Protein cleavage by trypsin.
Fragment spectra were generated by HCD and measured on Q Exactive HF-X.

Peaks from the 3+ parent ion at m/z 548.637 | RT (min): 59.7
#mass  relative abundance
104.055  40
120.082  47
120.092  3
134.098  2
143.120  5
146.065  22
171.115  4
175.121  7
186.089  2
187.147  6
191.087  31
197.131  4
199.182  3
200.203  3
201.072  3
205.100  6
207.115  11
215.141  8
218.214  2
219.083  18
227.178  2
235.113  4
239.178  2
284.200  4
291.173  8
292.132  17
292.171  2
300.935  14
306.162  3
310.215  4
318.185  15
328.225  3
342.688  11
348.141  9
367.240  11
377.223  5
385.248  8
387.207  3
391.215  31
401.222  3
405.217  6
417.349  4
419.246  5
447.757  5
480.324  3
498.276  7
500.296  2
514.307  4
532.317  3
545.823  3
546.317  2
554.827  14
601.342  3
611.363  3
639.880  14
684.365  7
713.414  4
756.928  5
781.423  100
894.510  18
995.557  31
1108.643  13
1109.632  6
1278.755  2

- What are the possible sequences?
  MSFGLLTLPHQLMR - secure, 99%

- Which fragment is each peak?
  y(6) 781.423 | imm(F) 120.082 | imm(M) 104.055 | y(8) 995.557 | y(6)++ 391.215 | a(2) 191.087 | y(7) 894.510 | b(2) 219.083 | int. SFG 292.132 | int. FGL 318.185 | y(11)++ 639.880 | y(9)++ 554.827 | y(9) 1108.643 | int. SF-CO 207.115 | y(5)++ 342.688 | b(3)-H2O 348.141 | int. LT 215.141 | int. GLLT 385.248 | y(8)++ 498.276 | y(5) 684.365 | y(1) 175.121 | int. SFGL 405.217 | int. FG 205.100 | int. LT-CO 187.147 | y(7)++ 447.757 | int. GL-CO 143.120 | y(13)++ 756.928 | y(3) 419.246 | int. SF 235.113 | int. LLT-H2O 310.215 | int. GLL 284.200 | y(12)++ 713.414 | int. LT-H2O 197.131 | int. GL 171.115 | b(2)-H2O 201.072 | y(2) 306.162 | y(9)-H2O++ 545.823 | int. LL-CO 199.182 | y(10)++ 611.363 | int. LLT 328.225 | y(11) 1278.755 | int. LL 227.178 | y(9)-NH3++ 546.317

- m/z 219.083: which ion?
  At m/z 219.083 the ion is b(2), which denotes the first 2 residues (MS), charge 1+.